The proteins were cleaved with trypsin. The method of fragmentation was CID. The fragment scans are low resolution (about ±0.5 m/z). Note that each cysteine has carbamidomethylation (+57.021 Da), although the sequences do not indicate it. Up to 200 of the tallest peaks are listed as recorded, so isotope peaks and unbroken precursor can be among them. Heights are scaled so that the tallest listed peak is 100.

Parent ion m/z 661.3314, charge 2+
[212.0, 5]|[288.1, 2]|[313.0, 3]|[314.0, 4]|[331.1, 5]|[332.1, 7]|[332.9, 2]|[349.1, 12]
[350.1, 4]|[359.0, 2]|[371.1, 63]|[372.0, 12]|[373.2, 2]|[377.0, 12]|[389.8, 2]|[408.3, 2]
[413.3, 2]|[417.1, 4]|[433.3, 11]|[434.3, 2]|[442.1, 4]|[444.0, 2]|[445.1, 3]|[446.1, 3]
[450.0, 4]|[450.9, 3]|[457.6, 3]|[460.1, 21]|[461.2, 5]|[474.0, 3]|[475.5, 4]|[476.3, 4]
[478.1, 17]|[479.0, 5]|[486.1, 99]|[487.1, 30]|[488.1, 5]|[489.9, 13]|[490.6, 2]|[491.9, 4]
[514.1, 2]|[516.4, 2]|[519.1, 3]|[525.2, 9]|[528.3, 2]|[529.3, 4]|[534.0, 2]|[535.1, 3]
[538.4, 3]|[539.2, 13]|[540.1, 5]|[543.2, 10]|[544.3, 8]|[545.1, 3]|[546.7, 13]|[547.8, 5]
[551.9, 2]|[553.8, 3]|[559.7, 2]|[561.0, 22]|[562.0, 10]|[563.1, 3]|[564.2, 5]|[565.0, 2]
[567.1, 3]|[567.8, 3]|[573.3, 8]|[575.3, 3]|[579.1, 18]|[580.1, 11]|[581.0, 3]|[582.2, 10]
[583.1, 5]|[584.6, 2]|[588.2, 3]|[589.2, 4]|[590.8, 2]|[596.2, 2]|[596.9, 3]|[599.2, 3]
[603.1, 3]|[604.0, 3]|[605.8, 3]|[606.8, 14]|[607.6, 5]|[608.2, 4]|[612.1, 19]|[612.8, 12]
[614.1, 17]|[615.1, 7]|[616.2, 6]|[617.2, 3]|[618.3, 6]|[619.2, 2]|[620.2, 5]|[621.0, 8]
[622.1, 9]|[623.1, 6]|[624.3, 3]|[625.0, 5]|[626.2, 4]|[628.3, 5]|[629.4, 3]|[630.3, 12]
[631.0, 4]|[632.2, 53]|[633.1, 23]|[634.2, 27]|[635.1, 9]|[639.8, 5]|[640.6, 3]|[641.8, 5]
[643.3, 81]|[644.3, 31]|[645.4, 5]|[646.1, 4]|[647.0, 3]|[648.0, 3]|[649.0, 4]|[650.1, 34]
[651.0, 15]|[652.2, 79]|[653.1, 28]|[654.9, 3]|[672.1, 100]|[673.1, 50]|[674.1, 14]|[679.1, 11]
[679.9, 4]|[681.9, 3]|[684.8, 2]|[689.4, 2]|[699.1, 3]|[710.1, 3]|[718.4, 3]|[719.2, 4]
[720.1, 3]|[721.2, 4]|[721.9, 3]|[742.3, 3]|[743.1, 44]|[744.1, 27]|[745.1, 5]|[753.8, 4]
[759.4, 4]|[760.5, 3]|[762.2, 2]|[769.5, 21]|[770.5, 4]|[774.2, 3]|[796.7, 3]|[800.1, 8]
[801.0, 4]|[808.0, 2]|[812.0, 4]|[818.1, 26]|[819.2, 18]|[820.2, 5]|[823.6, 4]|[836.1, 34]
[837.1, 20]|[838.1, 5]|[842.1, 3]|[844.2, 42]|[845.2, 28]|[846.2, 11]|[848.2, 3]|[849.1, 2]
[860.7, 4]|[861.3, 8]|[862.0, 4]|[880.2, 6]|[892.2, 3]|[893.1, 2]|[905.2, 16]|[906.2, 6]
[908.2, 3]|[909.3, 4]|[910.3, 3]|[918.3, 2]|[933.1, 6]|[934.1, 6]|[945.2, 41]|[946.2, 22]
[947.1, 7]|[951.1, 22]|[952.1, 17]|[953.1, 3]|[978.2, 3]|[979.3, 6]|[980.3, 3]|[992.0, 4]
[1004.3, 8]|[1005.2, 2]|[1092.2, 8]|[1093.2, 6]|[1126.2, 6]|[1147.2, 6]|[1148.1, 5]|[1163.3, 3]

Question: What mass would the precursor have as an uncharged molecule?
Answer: Neutral mass = 2 × (m/z − 1.00728) = 1320.648 Da.

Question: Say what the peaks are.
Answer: 672.1 y5, 486.1 y4, 652.2 precursor-H2O(2+), 371.1 y3, 673.1 y5 iso1, 743.1 y6, 844.2 y7, 945.2 y8, 836.1 b8, 650.1 b7, 487.1 y4 iso1, 845.2 y7 iso1, 744.1 y6 iso1, 818.1 b8-H2O, 951.1 b9, 561.0 b6-H2O, 946.2 y8 iso1, 837.1 b8 iso1, 819.2 b8-H2O iso1, 579.1 b6, 952.1 b9 iso1, 478.1 b5, 651.0 b7 iso1, 546.7 y9(2+), 377.0 b4, 582.2 y10(2+), 562.0 b6-H2O iso1, 622.1 a7, 479.0 b5 iso1, 450.0 a5, 1163.3 y10

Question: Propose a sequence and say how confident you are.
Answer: GTAFTTAWDPVR
Probability correct: 0.99
Close rivals: none found

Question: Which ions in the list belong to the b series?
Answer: b4, b5, b6, b7, b8 and b9.